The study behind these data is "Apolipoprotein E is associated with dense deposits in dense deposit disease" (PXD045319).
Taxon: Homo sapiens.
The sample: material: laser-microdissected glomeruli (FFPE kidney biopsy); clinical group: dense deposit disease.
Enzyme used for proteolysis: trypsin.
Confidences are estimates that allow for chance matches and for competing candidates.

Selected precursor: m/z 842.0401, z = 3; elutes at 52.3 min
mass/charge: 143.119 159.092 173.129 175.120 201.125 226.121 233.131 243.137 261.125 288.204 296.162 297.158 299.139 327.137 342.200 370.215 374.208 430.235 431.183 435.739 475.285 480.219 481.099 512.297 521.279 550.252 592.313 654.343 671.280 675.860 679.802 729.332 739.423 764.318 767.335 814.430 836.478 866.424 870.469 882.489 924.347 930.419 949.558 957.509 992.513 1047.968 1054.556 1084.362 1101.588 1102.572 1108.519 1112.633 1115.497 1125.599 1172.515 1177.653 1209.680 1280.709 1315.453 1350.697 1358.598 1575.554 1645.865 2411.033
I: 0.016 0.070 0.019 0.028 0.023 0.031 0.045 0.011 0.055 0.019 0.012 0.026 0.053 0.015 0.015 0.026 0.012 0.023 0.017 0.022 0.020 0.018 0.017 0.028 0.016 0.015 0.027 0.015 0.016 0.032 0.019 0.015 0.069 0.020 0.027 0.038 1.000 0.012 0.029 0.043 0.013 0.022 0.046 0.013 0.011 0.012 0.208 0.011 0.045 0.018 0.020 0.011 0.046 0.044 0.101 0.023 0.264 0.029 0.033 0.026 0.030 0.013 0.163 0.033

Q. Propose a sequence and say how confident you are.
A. ISDDFGEC[Carbamidomethyl]C[Carbamidomethyl]C[Carbamidomethyl]APYLPGGLHSIR
Confidence: 0.99

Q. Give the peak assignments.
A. 173.129 [a2+], 175.120 [y1+], 201.125 [b2+], 233.131 [PY-CO internal], 261.125 [PY internal], 288.204 [y2+], 370.215 [y7++], 374.208 [PYL internal], 431.183 [b4+], 475.285 [y9++], 481.099 [C[Carbamidomethyl]C[Carbamidomethyl]C[Carbamidomethyl] internal], 512.297 [y4+], 739.423 [y7+], 764.318 [b7+], 836.478 [y8+], 924.347 [b8+], 949.558 [y9+], 1084.362 [b9+], 1112.633 [y10+], 1209.680 [y11+], 1280.709 [y12+], 1315.453 [b11+], 1575.554 [b13+], 2411.033 [y21+]

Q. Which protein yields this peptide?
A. Cornifelin (CNFN, Q9BYD5), residues 52 to 73.

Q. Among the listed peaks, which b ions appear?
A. b2, b4, b7, b8, b9, b11 and b13.